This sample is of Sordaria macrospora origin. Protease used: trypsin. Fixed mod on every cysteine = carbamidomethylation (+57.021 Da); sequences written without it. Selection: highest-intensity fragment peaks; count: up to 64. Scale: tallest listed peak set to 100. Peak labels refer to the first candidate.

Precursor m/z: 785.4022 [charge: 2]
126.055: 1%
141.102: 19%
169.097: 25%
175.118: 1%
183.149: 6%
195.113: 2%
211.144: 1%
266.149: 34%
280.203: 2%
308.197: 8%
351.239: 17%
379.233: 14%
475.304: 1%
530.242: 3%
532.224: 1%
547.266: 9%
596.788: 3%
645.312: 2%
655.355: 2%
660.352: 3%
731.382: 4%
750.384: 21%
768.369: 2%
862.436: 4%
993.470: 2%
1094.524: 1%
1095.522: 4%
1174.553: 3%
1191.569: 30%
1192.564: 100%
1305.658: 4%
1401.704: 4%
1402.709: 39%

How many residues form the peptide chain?
Length: 15 residues.

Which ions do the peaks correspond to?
[(175.118, "y1"), (547.266, "y5"), (660.352, "y6"), (731.382, "y7"), (862.436, "y8"), (993.470, "y9"), (1094.524, "y10"), (1191.569, "y11"), (1401.704, "y13"), (169.097, "b2"), (266.149, "b3"), (379.233, "b4"), (530.242, "y5-NH3"), (1174.553, "y11-NH3"), (141.102, "a2"), (351.239, "a4"), (183.149, "internal-PI-CO"), (195.113, "internal-PP"), (211.144, "internal-PI"), (308.197, "internal-PPI"), (532.224, "internal-PTMMA"), (645.312, "internal-PTMMAL")]

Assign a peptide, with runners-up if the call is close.
APPIPTMMALPGMSR
Conf.: very strong, 99%
Other possibilities: none in contention

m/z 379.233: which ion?
That peak, m/z 379.233, is b4: the first 4 residues (APPI), charge 1+.

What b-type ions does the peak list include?
b2, b3 and b4.